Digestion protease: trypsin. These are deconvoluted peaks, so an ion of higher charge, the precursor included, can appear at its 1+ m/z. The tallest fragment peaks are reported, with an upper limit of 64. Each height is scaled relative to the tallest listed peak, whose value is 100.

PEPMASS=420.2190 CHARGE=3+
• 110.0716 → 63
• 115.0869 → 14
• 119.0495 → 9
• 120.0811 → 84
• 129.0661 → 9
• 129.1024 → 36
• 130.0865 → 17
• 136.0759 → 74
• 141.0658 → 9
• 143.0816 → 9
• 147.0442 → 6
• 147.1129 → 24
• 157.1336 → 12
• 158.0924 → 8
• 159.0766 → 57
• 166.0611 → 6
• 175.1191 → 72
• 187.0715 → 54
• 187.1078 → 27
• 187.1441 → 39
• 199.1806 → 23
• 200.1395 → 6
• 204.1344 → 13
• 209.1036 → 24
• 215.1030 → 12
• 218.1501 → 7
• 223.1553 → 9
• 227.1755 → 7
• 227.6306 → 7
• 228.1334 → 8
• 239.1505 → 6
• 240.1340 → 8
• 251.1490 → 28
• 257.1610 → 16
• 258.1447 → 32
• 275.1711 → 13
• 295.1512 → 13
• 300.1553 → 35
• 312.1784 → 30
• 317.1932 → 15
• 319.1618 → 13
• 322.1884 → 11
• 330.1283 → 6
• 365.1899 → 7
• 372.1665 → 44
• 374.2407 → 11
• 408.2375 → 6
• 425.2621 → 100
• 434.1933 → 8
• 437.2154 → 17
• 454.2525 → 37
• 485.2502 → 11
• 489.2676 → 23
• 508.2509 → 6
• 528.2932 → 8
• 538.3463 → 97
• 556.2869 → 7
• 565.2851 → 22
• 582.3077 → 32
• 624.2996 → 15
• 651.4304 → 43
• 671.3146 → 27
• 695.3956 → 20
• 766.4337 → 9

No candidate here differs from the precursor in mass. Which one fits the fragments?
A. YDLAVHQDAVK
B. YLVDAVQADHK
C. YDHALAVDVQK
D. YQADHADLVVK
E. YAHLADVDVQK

Option E: YAHLADVDVQK. Matching b and y ions: 1 for A, 1 for B, 5 for C, 1 for D and 8 for E.

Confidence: 99%
Ions assigned: 136.0759 [imm(Y)], 110.0716 [imm(H)], 372.1665 [b3], 129.1024 [y1-H2O], 300.1553 [internal LAD], 258.1447 [y2-NH3], 671.3146 [b6], 147.1129 [y1], 489.2676 [y4], 130.0865 [y1-NH3], 437.2154 [internal HLAD], 257.1610 [y2-H2O], 275.1711 [y2], 322.1884 [internal AHL], 374.2407 [y3], 485.2502 [b4], 528.2932 [a5], 556.2869 [b5], 330.1283 [internal DVD]